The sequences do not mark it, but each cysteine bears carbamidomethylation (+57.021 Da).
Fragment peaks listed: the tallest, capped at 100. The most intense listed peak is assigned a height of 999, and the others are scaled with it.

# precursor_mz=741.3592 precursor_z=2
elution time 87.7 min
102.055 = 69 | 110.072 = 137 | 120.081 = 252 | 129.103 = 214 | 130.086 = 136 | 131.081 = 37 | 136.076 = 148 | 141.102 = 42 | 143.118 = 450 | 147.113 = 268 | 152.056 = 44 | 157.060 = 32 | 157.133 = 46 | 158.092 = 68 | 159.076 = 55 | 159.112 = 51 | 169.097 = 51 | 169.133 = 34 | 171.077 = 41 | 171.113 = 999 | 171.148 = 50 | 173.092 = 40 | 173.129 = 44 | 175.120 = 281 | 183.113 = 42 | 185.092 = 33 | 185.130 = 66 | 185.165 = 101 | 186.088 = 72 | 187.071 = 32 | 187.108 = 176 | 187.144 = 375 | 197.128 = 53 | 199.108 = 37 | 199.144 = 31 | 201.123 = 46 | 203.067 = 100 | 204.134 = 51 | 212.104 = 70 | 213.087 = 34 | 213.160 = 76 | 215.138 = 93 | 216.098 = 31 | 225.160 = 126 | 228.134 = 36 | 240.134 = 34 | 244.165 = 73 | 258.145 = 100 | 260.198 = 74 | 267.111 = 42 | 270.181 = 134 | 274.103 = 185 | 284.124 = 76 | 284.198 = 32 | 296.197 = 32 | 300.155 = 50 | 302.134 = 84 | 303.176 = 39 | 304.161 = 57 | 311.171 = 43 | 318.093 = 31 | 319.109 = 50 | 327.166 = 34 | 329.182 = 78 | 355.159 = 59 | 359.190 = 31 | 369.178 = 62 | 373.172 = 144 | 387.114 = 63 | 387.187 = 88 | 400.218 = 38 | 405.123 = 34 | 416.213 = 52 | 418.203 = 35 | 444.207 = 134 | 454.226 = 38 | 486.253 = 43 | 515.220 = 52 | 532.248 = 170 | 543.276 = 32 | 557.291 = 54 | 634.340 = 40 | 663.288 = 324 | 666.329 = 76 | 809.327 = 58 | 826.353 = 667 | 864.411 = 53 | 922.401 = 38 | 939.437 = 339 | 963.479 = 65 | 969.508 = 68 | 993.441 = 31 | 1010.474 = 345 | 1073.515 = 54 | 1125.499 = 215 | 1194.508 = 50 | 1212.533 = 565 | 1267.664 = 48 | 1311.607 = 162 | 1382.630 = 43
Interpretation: VAVSDALYMNNER
ID confidence: very strong, 99%
Calculated monoisotopic mass: 1480.6980 Da | Precursor mass error: +3.9 ppm | Intensity explained: 61% | Bonds covered: 12 of 12 | Order not fixed by the main ion series: none
Explained peaks:
mz,ion
175.12,y1 +R
304.16,y2 +E
418.20,y3 +N
532.25,y4 +N
663.29,y5 +M
826.35,y6 +Y
939.44,y7 +L
1010.47,y8 +A
1125.50,y9 +D
1212.53,y10 +S
1311.61,y11 +V
1382.63,y12 +A
171.11,b2 +VA
270.18,b3 +V
543.28,b6 +SDA
158.09,y1-NH3
515.22,y4-NH3
809.33,y6-NH3
922.40,y7-NH3
993.44,y8-NH3
454.23,b5-H2O
143.12,a2
157.13,internal AL-CO
159.08,internal DA-CO
159.11,internal VS-CO
169.10,internal VS-H2O
185.13,internal AL
187.07,internal DA
187.11,internal VS
203.07,internal SD
240.13,internal AVS-H2O
258.15,internal AVS
274.10,internal SDA
284.12,internal VSD-H2O
300.16,internal DAL
302.13,internal VSD
373.17,internal AVSD
387.19,internal SDAL
102.06,E immonium
136.08,Y immonium

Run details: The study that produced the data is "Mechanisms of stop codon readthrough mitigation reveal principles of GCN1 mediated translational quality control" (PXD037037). The study's record names Caenorhabditis elegans and Homo sapiens. Proteins were proteolysed with trypsin. Recorded with HCD fragmentation (instrument: Q Exactive HF).